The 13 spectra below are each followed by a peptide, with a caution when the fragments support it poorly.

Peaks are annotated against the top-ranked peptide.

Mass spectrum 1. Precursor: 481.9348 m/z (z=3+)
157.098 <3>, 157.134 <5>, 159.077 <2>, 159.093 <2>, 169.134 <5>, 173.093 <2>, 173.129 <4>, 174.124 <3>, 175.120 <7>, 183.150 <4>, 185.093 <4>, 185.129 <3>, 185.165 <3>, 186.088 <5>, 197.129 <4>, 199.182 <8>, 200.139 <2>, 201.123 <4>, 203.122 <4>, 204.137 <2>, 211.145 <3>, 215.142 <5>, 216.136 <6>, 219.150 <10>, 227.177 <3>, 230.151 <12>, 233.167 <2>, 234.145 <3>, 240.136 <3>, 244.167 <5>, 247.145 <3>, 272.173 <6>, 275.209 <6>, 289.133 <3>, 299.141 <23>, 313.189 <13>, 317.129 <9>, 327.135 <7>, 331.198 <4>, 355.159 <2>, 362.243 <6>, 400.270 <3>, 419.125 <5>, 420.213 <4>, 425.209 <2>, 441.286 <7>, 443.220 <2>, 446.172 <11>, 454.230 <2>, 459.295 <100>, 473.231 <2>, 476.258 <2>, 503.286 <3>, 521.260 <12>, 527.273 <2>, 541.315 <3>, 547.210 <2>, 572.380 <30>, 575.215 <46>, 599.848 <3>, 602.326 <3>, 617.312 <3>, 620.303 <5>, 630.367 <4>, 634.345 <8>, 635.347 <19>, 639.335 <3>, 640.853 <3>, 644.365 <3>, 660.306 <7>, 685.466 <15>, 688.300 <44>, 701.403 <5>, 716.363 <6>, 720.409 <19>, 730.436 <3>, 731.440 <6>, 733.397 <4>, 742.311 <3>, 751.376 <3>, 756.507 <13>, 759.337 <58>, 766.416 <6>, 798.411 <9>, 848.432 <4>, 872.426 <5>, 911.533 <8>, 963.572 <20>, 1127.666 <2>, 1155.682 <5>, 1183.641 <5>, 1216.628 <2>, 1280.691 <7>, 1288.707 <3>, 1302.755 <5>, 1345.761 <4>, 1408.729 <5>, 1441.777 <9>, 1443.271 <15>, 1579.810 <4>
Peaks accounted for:
  275.209 y2
  362.243 y3
  459.295 y4
  230.151 y4^2
  572.380 y5
  685.466 y6
  756.507 y7
  1127.666 y10
  157.098 b1
  317.129 b2
  446.172 b3
  575.215 b4
  688.300 b5
  759.337 b6
  872.426 b7
  441.286 y4-H2O
  635.347 y11-H2O^2
  289.133 a2
  660.306 a5
  476.258 parent-NH3^3
  157.134 internal IA-CO
  183.150 internal IP-CO
  185.093 internal PS
  185.129 internal IA
  199.182 internal II-CO
  211.145 internal IP
  216.136 internal SK
  227.177 internal II
  313.189 internal PSK
  419.125 internal C(cam)EE
Ranking:
* (cam)-VC(cam)EEIAIIPSKK [0.90]

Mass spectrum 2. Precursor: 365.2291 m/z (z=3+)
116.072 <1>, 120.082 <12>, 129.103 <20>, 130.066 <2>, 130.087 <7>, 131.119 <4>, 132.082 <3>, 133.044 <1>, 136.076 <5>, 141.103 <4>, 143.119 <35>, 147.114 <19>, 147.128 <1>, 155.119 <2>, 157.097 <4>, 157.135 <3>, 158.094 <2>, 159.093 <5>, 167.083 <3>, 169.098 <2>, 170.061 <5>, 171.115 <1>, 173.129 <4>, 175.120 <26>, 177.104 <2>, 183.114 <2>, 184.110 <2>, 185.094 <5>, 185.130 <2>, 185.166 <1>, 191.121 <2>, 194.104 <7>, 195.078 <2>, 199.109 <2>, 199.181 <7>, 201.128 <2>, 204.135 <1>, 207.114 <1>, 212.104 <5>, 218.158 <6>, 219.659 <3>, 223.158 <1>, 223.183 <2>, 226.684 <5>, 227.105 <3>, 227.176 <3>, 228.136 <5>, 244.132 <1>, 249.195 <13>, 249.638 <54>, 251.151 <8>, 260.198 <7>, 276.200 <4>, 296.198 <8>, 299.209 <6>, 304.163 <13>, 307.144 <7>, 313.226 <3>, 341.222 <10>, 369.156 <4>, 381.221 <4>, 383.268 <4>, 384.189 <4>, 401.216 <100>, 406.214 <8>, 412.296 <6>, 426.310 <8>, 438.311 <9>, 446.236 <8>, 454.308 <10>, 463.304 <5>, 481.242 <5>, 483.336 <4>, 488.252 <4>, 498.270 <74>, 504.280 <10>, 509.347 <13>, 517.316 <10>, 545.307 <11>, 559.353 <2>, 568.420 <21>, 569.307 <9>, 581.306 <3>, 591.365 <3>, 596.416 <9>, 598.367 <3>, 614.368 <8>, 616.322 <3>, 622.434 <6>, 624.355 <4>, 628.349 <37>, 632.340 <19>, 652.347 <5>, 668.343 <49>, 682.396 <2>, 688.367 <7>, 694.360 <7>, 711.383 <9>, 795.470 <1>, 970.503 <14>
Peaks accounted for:
  175.120 y1
  304.163 y2
  401.216 y3
  498.270 y4
  249.638 y4^2
  569.307 y5
  682.396 y6
  228.136 y6^3
  795.470 y7
  171.115 b1
  299.209 b2
  412.296 b3
  596.416 b5
  158.094 y1-NH3
  384.189 y3-NH3
  481.242 y4-NH3
  141.103 b2-H2O^2
  143.119 a1
  568.420 a5
  426.310 internal KIIA
Ranking:
* (cam)-IKIIAPPER [0.75]
* IK(cam)IIAPPER [0.15]

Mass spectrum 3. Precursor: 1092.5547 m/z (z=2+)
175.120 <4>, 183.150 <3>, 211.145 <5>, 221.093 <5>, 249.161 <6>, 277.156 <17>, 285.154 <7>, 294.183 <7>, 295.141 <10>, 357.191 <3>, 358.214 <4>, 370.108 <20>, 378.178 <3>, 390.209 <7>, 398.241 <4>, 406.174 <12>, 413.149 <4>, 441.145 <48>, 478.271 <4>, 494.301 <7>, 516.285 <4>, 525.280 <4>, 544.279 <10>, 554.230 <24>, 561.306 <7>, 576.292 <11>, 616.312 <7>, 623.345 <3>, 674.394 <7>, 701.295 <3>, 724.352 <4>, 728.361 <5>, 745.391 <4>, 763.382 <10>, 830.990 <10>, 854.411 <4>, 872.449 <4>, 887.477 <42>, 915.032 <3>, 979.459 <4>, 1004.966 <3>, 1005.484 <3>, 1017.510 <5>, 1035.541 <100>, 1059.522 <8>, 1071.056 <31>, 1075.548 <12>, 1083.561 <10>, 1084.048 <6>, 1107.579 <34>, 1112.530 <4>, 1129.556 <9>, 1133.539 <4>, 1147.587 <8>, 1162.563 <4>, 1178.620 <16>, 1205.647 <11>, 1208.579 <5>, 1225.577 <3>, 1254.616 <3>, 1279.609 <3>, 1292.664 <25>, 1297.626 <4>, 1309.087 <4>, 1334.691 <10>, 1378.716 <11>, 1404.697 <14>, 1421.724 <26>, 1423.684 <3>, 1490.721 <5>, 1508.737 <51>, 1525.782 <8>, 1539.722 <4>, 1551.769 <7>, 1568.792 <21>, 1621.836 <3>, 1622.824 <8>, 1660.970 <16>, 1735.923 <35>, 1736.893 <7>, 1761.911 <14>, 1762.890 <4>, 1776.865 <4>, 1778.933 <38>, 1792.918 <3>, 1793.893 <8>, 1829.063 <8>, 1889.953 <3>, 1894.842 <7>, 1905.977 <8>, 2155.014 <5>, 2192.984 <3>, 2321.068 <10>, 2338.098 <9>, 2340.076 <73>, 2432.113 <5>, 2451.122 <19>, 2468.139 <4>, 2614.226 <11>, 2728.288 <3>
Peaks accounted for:
  175.120 y1
  390.209 y4
  576.292 y5
  887.477 y8
  1205.647 y10
  1334.691 y11
  1421.724 y12
  1568.792 y13
  1778.933 y15
  221.093 b2
  406.174 b4
  616.312 b6
  763.382 b7
  979.459 b9
  1297.626 b11
  1017.510 y9-NH3
  1404.697 y12-NH3
  1551.769 y13-NH3
  1761.911 y15-NH3
  1889.953 y16-NH3
  1133.539 b10-NH3
  1279.609 b11-H2O
  378.178 a4
  1084.048 parent-NH3^2
  358.214 internal PLF
  745.391 internal PLFSEK(carb)
Ranking:
* YGGQPLFSEK(carb)FPTLWSGAR [0.90]

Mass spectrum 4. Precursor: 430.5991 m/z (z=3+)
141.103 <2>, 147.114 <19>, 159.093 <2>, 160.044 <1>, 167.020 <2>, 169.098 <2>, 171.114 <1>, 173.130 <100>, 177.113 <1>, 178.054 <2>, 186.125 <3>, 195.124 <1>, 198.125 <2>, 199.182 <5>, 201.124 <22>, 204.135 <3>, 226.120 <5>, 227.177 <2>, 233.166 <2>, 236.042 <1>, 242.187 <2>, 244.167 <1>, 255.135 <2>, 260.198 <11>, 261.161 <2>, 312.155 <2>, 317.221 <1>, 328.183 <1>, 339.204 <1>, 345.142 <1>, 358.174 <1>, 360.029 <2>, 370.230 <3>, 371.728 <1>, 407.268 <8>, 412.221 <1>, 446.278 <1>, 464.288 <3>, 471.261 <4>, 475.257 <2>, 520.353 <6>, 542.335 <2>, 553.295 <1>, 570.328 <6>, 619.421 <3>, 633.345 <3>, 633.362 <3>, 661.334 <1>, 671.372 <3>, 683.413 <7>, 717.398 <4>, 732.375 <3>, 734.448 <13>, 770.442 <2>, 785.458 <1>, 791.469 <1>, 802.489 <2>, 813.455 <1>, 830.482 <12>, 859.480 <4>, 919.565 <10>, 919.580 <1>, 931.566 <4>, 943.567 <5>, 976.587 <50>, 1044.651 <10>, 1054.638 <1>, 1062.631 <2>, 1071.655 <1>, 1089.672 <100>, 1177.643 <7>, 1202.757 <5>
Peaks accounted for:
  147.114 y1
  260.198 y2
  407.268 y3
  204.135 y3^2
  520.353 y4
  619.421 y5
  734.448 y6
  919.565 y7
  976.587 y8
  1089.672 y9
  1202.757 y10
  201.124 b2
  671.372 b6
  770.442 b7
  242.187 y2-H2O
  1071.655 y9-H2O
  173.130 a2
  171.114 internal LG
  199.182 internal LL-CO
  227.177 internal LL
  233.166 internal LF-CO
  261.161 internal LF
  358.174 internal GK(cam)D
  471.261 internal LGK(cam)D
  475.257 internal DVLF
Ranking:
* SLLGK(cam)DVLFLK [0.70]

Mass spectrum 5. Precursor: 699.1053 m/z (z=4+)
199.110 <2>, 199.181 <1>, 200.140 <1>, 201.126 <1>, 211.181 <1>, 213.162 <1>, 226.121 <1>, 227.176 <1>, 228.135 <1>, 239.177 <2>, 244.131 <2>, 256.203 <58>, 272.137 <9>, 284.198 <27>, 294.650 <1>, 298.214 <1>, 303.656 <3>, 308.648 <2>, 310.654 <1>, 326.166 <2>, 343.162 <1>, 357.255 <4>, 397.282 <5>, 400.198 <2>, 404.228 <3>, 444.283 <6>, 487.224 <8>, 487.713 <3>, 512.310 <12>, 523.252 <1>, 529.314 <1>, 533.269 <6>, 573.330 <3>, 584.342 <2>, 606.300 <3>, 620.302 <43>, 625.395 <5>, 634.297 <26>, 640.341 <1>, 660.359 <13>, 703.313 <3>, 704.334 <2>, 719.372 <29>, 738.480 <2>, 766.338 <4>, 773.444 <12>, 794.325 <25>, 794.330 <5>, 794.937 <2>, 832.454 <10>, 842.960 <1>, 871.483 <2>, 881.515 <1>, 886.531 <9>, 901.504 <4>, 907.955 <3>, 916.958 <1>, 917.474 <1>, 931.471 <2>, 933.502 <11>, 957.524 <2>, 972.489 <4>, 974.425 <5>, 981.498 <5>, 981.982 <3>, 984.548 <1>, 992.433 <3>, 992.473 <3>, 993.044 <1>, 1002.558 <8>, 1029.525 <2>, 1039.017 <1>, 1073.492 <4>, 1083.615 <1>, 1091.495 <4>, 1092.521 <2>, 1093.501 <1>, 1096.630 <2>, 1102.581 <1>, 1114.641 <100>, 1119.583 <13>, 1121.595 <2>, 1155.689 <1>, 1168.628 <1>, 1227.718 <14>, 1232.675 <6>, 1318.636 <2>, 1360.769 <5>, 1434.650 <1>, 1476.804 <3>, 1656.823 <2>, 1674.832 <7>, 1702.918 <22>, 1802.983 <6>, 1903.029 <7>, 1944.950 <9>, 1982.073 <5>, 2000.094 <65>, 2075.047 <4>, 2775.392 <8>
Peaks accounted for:
  404.228 y3
  533.269 y4
  620.302 y5
  310.654 y5^2
  719.372 y6
  832.454 y7
  933.502 y8
  1119.583 y9
  1232.675 y10
  1360.769 y11
  794.937 y13^2
  1702.918 y14
  901.504 y15^2
  1903.029 y16
  2000.094 y17
  272.137 b2
  400.198 b3
  487.224 b4
  634.297 b5
  794.325 b6
  992.433 b8
  1091.495 b9
  1318.636 b11
  1674.832 b14
  981.498 b16^2
  2075.047 b17
  842.960 y14-H2O^2
  1982.073 y17-H2O
  308.648 b5-H2O^2
  974.425 b8-H2O
  487.713 b8-H2O^2
  1073.492 b9-H2O
  1656.823 b14-H2O
  1944.950 b16-NH3
  972.489 b16-H2O^2
  1029.525 b17-NH3^2
  606.300 a5
  766.338 a6
  199.110 internal PT
  200.140 internal NL-CO
  201.126 internal TV
  213.162 internal LV
  228.135 internal NL
  244.131 internal DK
  343.162 internal NLD
  529.314 internal KLWT
Ranking:
* RN(deam)QSFC(cam)PTVNLDKLWTLVSEQTR [0.90]

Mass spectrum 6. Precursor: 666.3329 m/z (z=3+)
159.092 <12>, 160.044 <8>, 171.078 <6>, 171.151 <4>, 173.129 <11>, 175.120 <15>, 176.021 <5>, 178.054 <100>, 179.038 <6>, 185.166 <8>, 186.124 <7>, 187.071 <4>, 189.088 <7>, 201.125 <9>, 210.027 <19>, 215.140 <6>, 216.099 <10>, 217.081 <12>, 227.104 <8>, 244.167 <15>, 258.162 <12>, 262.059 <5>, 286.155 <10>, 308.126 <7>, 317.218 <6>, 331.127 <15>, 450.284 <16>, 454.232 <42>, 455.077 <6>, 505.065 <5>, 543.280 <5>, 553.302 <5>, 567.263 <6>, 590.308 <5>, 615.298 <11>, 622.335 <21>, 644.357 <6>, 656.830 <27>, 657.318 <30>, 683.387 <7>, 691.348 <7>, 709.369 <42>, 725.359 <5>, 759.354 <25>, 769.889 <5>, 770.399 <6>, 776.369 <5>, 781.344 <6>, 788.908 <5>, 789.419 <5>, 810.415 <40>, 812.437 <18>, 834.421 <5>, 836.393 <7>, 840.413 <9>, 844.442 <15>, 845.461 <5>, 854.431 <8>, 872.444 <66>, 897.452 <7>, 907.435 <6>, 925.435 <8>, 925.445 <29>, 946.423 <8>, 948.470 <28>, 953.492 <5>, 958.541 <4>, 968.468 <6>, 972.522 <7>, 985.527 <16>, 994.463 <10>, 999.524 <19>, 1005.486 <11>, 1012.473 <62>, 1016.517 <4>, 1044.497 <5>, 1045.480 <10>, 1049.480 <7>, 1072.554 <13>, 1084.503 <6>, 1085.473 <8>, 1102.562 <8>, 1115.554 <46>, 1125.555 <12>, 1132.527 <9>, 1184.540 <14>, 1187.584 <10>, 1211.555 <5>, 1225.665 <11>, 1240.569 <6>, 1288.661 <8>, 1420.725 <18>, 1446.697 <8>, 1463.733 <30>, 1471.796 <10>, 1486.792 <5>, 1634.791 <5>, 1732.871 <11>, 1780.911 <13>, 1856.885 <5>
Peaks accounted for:
  450.284 y3
  622.335 y5
  709.369 y6
  810.415 y7
  925.435 y8
  1012.473 y9
  1125.555 y10
  769.889 y13^2
  834.421 y14^2
  1780.911 y15
  948.470 y16^2
  217.081 b2
  759.354 b6
  872.444 b7
  985.527 b8
  1072.554 b9
  1187.584 b10
  691.348 y6-H2O
  907.435 y8-H2O
  994.463 y9-H2O
  854.431 b7-H2O
  189.088 a2
  844.442 a7
  543.280 internal DLEK(cam)
Ranking:
* TDLEK(cam)DIISDTSGDFRK [0.60]
* TDLEKD(cam)IISDTSGDFRK [0.15]

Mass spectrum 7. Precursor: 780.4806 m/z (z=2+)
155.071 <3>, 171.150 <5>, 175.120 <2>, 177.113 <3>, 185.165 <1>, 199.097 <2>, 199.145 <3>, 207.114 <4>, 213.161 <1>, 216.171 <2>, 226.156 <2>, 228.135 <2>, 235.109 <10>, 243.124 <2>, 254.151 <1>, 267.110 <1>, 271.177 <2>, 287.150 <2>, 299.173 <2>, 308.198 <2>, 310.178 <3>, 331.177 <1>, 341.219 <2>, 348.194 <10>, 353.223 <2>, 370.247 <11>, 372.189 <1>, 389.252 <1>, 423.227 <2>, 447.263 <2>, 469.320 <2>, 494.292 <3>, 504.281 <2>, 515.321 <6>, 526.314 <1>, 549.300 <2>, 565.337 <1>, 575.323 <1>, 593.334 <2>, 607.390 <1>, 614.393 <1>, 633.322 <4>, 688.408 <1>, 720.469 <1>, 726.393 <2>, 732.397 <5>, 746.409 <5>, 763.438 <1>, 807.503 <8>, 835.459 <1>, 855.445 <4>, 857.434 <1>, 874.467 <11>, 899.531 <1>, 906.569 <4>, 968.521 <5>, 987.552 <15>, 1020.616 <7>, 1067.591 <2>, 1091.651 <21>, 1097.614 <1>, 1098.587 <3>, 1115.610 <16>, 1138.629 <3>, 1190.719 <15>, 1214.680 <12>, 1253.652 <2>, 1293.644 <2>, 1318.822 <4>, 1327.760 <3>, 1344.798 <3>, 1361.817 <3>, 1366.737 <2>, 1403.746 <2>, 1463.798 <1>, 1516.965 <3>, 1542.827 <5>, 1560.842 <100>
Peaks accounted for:
  310.178 y2
  607.390 y5
  720.469 y6
  807.503 y7
  906.569 y8
  1020.616 y9
  1091.651 y10
  1190.719 y11
  1361.817 y12
  199.145 b2
  370.247 b3
  469.320 b4
  1344.798 y12-NH3
  353.223 b3-NH3
  171.150 a2
  348.194 internal ALY
  372.189 internal ANVS
Ranking:
* VVK(carb)VANVSLLALYK [0.90]

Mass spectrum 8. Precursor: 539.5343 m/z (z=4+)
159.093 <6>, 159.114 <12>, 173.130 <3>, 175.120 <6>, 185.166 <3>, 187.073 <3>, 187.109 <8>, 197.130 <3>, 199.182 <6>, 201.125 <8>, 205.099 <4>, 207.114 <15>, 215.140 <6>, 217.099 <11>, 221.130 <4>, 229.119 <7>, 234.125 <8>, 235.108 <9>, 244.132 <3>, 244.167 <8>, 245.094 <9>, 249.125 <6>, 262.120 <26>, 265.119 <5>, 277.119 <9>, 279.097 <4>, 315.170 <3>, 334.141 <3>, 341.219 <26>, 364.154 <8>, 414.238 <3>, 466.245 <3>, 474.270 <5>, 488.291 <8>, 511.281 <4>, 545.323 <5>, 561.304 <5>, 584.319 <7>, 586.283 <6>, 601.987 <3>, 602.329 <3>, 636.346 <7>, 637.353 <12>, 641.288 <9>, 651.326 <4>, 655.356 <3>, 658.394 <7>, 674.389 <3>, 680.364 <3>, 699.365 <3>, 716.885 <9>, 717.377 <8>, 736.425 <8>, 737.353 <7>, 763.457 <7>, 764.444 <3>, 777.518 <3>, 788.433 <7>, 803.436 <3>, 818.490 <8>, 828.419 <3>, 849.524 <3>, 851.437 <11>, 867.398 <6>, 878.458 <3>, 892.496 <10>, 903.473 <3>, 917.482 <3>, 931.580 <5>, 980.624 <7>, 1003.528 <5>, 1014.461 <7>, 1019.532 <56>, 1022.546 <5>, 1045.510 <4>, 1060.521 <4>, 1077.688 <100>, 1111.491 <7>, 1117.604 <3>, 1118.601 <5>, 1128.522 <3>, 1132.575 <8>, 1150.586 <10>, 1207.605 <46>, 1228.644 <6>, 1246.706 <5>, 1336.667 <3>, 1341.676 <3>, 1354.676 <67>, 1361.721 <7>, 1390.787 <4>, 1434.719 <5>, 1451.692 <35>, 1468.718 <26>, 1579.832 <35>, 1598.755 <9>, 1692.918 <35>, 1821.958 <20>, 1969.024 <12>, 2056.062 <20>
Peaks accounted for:
  175.120 y1
  1019.532 y8
  1118.601 y9
  1246.706 y10
  1361.721 y11
  716.885 y12^2
  1579.832 y13
  1692.918 y14
  1821.958 y15
  1969.024 y16
  2056.062 y17
  187.109 b2
  917.482 b16^2
  159.114 a2
  315.170 internal ADK
  334.141 internal FAD
  364.154 internal SFE
  414.238 internal ADKV
Ranking:
* VSFELFADKVPK(cam)TAENFR [0.70]

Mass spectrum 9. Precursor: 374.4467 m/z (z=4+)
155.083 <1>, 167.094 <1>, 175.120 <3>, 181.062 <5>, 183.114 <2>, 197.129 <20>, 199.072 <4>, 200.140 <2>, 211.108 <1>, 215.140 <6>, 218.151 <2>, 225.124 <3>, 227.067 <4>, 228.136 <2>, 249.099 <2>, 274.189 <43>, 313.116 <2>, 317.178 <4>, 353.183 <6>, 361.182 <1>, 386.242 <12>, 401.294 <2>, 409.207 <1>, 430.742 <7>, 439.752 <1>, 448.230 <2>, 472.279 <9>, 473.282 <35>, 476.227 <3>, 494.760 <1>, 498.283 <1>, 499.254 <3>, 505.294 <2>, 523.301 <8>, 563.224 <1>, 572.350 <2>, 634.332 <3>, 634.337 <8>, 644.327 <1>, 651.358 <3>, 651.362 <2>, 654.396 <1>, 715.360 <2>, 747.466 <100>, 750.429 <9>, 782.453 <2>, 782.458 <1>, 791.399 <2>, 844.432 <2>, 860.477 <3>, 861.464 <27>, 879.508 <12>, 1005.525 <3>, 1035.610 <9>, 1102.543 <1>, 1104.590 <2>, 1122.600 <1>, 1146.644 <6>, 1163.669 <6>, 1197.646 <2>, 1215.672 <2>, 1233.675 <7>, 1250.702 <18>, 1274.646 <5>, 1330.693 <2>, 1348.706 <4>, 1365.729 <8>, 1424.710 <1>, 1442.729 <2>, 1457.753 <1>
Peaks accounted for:
  654.396 y5
  782.453 y7
  879.508 y8
  1035.610 y9
  1163.669 y10
  1250.702 y11
  1365.729 y12
  1146.644 y10-NH3
  1233.675 y11-NH3
  1348.706 y12-NH3
  227.067 b2-H2O
Ranking:
* EDSQRPGAH(cam)LTVK [0.40]
* EDSQRPGAHLTVK(cam) [0.20]

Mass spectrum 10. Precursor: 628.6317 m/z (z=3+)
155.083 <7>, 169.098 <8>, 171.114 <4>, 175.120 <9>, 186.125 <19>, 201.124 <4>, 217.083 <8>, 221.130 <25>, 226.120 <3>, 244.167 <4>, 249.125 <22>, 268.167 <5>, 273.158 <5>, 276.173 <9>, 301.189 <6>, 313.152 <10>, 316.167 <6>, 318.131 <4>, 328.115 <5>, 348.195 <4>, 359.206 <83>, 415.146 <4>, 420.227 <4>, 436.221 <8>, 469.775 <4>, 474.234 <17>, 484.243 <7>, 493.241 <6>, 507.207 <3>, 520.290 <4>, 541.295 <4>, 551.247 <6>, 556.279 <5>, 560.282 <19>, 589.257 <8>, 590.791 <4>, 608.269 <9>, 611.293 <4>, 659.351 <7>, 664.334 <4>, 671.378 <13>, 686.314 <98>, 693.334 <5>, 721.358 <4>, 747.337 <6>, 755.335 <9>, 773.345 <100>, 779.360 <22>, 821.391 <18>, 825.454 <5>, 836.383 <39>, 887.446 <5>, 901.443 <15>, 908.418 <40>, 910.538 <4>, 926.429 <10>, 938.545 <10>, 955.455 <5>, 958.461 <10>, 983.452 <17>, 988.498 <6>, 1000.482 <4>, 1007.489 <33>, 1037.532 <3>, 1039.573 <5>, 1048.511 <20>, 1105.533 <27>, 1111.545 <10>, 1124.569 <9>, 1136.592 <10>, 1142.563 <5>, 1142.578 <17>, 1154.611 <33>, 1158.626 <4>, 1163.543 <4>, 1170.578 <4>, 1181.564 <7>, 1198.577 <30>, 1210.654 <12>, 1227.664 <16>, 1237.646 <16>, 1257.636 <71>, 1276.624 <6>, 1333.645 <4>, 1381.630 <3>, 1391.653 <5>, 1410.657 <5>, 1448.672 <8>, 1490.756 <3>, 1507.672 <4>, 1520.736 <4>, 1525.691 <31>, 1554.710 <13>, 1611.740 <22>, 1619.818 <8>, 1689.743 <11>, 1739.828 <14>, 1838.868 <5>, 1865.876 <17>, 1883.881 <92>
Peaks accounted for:
  175.120 y1
  359.206 y3
  474.234 y4
  589.257 y5
  686.314 y6
  773.345 y7
  901.443 y8
  1048.511 y9
  1163.543 y10
  1276.624 y11
  1391.653 y12
  1554.710 y13
  1739.828 y15
  493.241 b4
  608.269 b5
  721.358 b6
  836.383 b7
  983.452 b8
  1111.545 b9
  556.279 b9^2
  1198.577 b10
  1410.657 b12
  1525.691 b13
  755.335 y7-H2O
  313.152 b3-NH3
  1181.564 b10-NH3
  590.791 b10-H2O^2
  1507.672 b13-H2O
  955.455 a8
  1170.578 a10
  1883.881 parent
  186.125 internal GK
  276.173 internal FK
  328.115 internal PDD
  415.146 internal SPDD
Ranking:
* (cam)-SGKYDLDFKSPDDPSR [0.45]
* SGK(cam)YDLDFKSPDDPSR [0.15]
* SGKYD(cam)LDFKSPDDPSR [0.10]

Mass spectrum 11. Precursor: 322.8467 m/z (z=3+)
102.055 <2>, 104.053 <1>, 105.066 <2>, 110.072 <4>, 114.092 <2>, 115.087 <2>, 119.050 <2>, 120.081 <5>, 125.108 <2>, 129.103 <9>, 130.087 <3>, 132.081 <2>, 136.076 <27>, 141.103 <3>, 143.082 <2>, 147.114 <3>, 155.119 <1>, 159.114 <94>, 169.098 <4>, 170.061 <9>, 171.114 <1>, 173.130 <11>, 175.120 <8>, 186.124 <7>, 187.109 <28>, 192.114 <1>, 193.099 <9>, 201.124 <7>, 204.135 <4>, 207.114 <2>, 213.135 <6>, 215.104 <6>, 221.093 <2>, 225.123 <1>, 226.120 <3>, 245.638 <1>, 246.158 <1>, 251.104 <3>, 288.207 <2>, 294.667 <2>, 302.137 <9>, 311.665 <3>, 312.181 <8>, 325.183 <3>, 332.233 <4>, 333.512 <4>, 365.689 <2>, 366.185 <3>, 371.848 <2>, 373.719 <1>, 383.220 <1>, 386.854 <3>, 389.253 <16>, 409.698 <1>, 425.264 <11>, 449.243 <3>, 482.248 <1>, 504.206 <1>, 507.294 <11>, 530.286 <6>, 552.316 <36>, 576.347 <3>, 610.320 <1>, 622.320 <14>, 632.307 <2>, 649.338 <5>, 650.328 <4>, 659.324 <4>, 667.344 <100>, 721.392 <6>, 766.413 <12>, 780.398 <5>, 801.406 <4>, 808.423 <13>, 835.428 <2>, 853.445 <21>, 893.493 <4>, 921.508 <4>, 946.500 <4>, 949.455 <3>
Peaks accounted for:
  147.114 y1
  332.233 y2
  389.253 y3
  552.316 y4
  667.344 y5
  766.413 y6
  853.445 y7
  201.124 b2
  129.103 y1-H2O
  130.087 y1-NH3
  649.338 y5-H2O
  835.428 y7-H2O
  173.130 a2
  302.137 internal SVD
  136.076 Imm-Y
Ranking:
* LSVDYGK(cam)K [0.35]
* LSVDYGKK(cam) [0.35]

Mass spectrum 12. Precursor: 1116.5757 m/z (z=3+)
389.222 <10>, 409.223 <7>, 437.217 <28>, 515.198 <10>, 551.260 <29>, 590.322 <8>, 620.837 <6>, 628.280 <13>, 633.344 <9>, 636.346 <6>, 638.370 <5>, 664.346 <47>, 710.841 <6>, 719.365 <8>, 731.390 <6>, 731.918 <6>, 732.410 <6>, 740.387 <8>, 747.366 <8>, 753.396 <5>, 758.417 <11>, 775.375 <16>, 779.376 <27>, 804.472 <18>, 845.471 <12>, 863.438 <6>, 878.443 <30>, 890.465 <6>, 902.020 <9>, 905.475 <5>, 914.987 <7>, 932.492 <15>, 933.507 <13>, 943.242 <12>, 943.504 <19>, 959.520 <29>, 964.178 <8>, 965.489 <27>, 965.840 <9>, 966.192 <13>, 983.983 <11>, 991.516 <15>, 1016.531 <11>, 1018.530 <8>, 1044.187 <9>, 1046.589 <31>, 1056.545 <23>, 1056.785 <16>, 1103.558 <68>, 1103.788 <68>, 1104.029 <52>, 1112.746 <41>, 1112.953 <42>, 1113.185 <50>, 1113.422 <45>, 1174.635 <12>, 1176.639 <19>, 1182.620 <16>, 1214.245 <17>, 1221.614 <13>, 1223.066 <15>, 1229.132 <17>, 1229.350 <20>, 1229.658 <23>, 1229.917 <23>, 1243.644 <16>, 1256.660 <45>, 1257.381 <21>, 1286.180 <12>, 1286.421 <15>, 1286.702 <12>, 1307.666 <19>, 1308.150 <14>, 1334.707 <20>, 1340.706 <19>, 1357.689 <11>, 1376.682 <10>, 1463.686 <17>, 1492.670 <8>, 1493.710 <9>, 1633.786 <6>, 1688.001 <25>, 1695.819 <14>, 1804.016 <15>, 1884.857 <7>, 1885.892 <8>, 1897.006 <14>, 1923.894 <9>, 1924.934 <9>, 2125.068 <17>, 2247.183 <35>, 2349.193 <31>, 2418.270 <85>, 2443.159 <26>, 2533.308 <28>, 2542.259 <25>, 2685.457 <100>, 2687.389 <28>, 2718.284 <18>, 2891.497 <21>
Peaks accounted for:
  804.472 y7
  933.507 y8
  1046.589 y9
  638.370 y11^2
  845.471 y14^2
  389.222 b3
  633.344 b5
  732.410 b6
  1884.857 b16
  2542.259 b21
Ranking:
* LFQLMVEHTPDEESIDWTKIEPSVNFLK as its M+2 isotope [0.70]

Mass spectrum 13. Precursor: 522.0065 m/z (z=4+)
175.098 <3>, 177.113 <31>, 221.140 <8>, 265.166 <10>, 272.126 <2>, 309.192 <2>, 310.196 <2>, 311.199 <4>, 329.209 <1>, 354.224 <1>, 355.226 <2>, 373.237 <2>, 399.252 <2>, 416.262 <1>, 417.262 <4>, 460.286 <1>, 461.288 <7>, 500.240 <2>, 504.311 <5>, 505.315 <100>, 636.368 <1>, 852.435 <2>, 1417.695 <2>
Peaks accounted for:
  852.435 y7
  1417.695 y12
  272.126 b2
  500.240 b4
Ranking:
* (cam)-VDIDAPDVDVHGPDWHLK [0.35]

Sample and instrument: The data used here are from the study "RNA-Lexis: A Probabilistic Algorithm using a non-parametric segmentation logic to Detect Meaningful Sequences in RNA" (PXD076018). Material from Homo sapiens was analysed. Cleavage enzyme: trypsin. Spectra were acquired on Orbitrap Exploris 480. These are deconvoluted peaks, so an ion of higher charge, the precursor included, can appear at its 1+ m/z.